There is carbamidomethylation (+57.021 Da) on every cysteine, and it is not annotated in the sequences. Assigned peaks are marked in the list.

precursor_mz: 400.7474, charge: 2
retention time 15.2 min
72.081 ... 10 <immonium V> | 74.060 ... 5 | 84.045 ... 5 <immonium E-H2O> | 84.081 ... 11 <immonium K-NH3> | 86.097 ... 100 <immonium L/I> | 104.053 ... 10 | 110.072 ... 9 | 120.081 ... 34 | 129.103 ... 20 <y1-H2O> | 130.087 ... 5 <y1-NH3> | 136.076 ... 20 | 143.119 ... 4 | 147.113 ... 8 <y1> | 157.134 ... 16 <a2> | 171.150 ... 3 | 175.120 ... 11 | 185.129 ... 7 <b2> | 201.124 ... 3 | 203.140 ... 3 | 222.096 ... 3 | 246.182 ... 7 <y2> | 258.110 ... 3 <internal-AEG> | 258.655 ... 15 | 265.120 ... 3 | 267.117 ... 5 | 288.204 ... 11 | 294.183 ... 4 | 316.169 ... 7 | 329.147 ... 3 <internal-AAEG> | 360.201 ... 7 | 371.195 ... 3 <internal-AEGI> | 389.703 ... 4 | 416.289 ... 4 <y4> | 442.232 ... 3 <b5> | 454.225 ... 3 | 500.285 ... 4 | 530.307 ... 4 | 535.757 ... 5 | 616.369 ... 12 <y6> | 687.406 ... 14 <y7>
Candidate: IAAEGIVK (almost certain)
Mods: none | Mass error: -0.1 ppm | Backbone bonds with an ion: 6 of 7 | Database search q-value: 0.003 | Neutral mass: 799.480 Da

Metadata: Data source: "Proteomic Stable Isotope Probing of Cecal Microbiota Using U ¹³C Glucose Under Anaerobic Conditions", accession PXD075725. Sample details: organism: mouse cecal microbiota; treatment: 100% U-13C glucose labelling; medium: deoxygenated M9 medium with 0.3 g/L sodium thioglycolate; setting: anaerobic incubation. Protein digestion was performed with trypsin. The spectra come from Orbitrap Fusion Lumos, and fragmentation was by HCD.